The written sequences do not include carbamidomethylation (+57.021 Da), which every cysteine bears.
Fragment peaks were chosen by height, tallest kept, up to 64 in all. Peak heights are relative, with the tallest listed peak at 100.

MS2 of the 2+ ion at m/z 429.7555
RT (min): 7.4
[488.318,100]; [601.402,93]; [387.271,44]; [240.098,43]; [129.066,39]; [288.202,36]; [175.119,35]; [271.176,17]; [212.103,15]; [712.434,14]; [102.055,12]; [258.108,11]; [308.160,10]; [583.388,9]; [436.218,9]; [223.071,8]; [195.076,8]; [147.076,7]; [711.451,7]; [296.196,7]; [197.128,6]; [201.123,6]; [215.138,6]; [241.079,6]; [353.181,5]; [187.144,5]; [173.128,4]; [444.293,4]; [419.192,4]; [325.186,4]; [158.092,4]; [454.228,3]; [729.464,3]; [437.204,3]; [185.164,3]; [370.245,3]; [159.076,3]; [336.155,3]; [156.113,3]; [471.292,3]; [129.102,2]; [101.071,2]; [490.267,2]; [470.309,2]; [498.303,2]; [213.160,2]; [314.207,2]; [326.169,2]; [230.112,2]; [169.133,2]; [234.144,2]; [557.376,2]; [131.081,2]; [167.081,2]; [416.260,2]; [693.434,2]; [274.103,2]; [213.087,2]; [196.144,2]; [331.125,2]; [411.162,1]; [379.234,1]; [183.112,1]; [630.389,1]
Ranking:
#1 EQLTVIR, 0.99
Mods: none
Error: -0.7 ppm
Matched intensity: 77%
Backbone bonds with an ion: 6 of 6
Measured neutral mass: 857.496 Da
Order taken from the database: none
Interpreted peaks: immonium Q at 101.071; a1+ at 102.055; y1-NH3+ at 158.092; internal TV-CO at 173.128; y1+ at 175.119; internal TV-H2O at 183.112; internal VI-CO at 185.164; internal LT-CO at 187.144; internal LT-H2O at 197.128; internal TV at 201.123; internal VI at 213.160; internal LT at 215.138; a2+ at 230.112; b2-H2O+ at 240.098; b2-NH3+ at 241.079; b2+ at 258.108; y2-NH3+ at 271.176; y2+ at 288.202; internal LTV-H2O at 296.196; internal LTV at 314.207; b3-H2O+ at 353.181; y3-NH3+ at 370.245; y3+ at 387.271; b4-H2O+ at 454.228; y4-H2O+ at 470.309; y4-NH3+ at 471.292; y4+ at 488.318; y5-H2O+ at 583.388; y5+ at 601.402; y6-H2O+ at 711.451; y6-NH3+ at 712.434; y6+ at 729.464

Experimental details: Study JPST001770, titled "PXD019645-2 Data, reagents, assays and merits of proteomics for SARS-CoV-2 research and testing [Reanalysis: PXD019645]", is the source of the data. Cell line proteomes, deep-scale with peptide fractionation; LC-MS/MS on an Orbitrap Fusion Lumos; reanalysed with MaxQuant. Proteins were digested with trypsin. Recorded on Orbitrap Fusion Lumos.